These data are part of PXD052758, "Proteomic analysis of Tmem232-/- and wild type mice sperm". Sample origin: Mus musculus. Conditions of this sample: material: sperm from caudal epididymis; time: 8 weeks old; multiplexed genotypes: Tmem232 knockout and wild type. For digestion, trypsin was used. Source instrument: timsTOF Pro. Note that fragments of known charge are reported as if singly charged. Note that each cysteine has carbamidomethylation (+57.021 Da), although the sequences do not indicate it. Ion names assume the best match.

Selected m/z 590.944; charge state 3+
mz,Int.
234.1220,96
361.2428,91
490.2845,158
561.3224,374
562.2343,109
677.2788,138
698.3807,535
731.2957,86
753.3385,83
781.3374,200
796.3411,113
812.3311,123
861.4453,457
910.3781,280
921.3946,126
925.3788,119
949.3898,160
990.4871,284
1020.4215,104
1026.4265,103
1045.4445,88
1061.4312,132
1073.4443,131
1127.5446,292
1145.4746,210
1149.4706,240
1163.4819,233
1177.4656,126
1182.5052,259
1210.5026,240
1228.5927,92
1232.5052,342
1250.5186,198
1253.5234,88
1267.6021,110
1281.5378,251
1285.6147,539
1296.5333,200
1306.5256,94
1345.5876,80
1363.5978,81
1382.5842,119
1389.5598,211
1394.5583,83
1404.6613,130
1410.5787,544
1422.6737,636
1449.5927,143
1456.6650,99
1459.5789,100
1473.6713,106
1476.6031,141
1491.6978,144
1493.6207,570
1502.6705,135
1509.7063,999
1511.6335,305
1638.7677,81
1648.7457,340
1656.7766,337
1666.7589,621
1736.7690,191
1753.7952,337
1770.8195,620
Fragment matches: y3 +TIK at 361.2428 | y4 +E at 490.2845 | y5 +A at 561.3224 | y6 +H at 698.3807 | y7 +Y at 861.4453 | y8 +E at 990.4871 | y9 +H at 1127.5446 | y10 +T at 1228.5927 | y11 +G at 1285.6147 | y12 +H at 1422.6737 | y13 +S at 1509.7063 | y14 +F at 1656.7766 | b7 at 781.3374 | b8 +E at 910.3781 | b9 +Y at 1073.4443 | b10 +H at 1210.5026 | b11 +A at 1281.5378 | b12 +E at 1410.5787 | b13 +T at 1511.6335 | y11-H2O at 1267.6021 | y12-H2O at 1404.6613 | y13-H2O at 1491.6978 | y14-H2O at 1638.7677 | b13-H2O at 1493.6207 | a2 at 234.1220 | a7 at 753.3385 | a9 at 1045.4445 | a10 at 1182.5052 | a12 at 1382.5842 | prec at 1770.8195
Top hit: NFSHGTHEYHAETIK [0.99]
PTMs: none | Molecular formula: C78H111N23O25 | Theoretical neutral mass: 1769.8121 Da | Bonds covered: 13 of 14 | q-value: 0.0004 | Source protein: Pyruvate kinase PKM (Pkm, P52480) | Residues: 75-89 | Protein's organism: Mus musculus